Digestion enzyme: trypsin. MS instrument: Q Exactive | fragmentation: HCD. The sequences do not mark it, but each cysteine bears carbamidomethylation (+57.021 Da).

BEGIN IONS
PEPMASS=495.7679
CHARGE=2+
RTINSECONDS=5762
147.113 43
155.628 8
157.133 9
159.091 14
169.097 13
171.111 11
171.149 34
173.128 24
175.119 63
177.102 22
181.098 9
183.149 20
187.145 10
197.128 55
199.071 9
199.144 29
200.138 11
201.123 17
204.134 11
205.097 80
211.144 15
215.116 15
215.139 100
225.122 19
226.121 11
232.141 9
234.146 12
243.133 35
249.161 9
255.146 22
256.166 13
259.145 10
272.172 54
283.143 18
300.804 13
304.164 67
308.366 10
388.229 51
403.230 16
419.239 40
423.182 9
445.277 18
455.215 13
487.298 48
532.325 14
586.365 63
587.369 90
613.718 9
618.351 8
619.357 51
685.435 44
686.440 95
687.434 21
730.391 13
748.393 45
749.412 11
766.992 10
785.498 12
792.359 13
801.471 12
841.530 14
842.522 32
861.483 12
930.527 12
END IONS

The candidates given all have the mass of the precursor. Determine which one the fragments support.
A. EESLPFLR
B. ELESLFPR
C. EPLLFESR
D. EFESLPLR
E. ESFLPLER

B. In terms of matched b and y ions, the counts are 3 for A, 8 for B, 2 for C, 2 for D and 3 for E.

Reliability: 99%
Peak assignments: [(215.14, "a2"), (175.12, "y1"), (272.17, "y2"), (619.36, "y5"), (748.39, "y6"), (419.24, "y3"), (243.13, "b2"), (255.15, "y2-NH3"), (225.12, "b2-H2O"), (532.33, "y4"), (730.39, "y6-H2O"), (861.48, "y7")]
Probable co-eluting peptide: FGVVVVGVGR, 2+, precursor 494.80. Ions: b2 205.10, y2 232.14, b3 304.16, y4 388.23, y5 487.30, y6 586.37, y7 685.44, y9 841.53